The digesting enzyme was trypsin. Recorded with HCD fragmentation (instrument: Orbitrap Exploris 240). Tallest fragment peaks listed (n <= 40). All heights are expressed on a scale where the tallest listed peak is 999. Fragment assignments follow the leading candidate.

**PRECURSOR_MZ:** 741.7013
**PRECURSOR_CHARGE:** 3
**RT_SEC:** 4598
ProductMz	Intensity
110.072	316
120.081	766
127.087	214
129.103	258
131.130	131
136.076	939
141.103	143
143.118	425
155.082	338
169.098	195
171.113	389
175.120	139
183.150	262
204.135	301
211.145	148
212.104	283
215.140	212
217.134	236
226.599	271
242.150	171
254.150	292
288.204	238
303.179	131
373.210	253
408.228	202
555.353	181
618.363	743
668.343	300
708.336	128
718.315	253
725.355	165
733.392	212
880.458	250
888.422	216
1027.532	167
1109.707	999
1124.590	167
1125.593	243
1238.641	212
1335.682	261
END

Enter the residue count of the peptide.
The peptide has 23 residues.

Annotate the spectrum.
immonium F = 120.081; int(PG-CO) = 127.087; y1-H2O = 129.103; immonium Y = 136.076; int(PA-CO) = 141.103; a2 = 143.118; int(PG) = 155.082; int(PA) = 169.098; b2 = 171.113; int(PL-CO) = 183.150; y2 = 204.135; int(PL) = 211.145; int(NP) = 212.104; b3 = 242.150; y4 = 408.228; y6 = 618.363; y13^2 = 668.343; b9-NH3 = 708.336; b9 = 725.355; y7 = 733.392; y8 = 880.458; b10 = 888.422; y9 = 1027.532; y10 = 1124.590; y12 = 1238.641; y13 = 1335.682

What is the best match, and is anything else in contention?
GLAGSGNPAYPGGPFFN[+0.9840]PLGFGK
Probability correct: 0.99

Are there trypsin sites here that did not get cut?
None present.

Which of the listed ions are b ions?
b2, b3, b9 and b10.

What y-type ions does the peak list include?
y2, y4, y6, y7, y8, y9, y10, y12 and y13.